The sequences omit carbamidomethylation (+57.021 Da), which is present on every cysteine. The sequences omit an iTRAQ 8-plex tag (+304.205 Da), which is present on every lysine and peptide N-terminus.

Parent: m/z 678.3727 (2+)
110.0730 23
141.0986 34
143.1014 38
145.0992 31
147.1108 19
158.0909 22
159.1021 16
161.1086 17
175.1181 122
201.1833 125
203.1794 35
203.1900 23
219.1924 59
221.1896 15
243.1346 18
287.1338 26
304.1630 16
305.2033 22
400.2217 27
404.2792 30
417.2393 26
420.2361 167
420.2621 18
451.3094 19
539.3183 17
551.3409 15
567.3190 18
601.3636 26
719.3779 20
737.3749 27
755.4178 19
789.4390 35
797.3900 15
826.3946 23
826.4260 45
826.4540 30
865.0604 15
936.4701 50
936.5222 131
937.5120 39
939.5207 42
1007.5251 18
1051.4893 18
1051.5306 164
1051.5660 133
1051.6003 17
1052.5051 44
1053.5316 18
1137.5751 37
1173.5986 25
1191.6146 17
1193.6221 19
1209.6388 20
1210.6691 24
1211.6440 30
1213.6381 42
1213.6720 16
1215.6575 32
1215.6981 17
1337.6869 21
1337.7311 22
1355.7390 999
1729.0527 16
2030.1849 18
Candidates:
1) DFSTAILER (almost certain)
Monoisotopic mass: 1354.7399 Da; Error: -6.7 ppm; Matched intensity: 53%; Cleavages seen: 7 of 8; Stretches of unproven order: S3-T4
Assignments: y1-NH3 = 158.0909, y1 = 175.1181, y2-NH3 = 287.1338, y2 = 304.1630, y3-NH3 = 400.2217, y3 = 417.2393, b1 = 420.2361, a2 = 539.3183, b2 = 567.3190, y5 = 601.3636, b4-H2O = 737.3749, y7 = 789.4390, b5 = 826.4260, y8 = 936.5222, b6 = 939.5207, p = 1355.7390

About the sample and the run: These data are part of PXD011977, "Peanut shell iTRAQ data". Derived from Arachis hypogaea. Digestion was done with trypsin. Measurements were performed with TripleTOF 5600 as the instrument.